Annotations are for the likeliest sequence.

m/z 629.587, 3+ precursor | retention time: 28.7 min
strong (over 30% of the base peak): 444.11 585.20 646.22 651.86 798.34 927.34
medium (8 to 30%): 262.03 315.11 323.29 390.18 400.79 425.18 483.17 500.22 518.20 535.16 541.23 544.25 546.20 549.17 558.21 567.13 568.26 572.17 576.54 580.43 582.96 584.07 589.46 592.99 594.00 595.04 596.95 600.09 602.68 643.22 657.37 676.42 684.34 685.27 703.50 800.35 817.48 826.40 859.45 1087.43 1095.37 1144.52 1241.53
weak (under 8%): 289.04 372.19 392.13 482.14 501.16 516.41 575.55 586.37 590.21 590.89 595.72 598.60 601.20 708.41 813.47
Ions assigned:
ion	m/z
y2 +DK	262.03
y3 +Y	425.18
y4 +C(+57.02)	585.20
y5 +V	684.34
y6 +N	798.34
y7 +E	927.34
y8 +C(+57.02)	1087.43
y8^2+	544.25
y9 +G	1144.52
y10 +P	1241.53
b2 +C(+71.04)N	289.04
b3 +T	390.18
b4 +Q	518.20
b5 +Q	646.22
b7 +PG	800.35
b7^2+	400.79
b10^2+ +C(+57.02)EN	602.68
b11^2+ +V	651.86
b13^2+ +C(+57.02)Y	813.47
y8-18^2+	535.16
y11-18^2+	676.42
b4-18	500.22
y4 iso1	586.37
Best hit: C(+71.04)NTQQPGC(+57.02)ENVC(+57.02)YDK
Certainty: moderate

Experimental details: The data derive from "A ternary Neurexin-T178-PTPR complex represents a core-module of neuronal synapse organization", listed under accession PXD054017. The study covers Mus musculus and Rattus norvegicus. The sample: material: brain membrane fraction; treatment: affinity purification with anti-XKR6; method: Orbitrap Elite, CID top10. Protease used: trypsin. Fragments were measured at unit resolution, so match them within 0.5 m/z.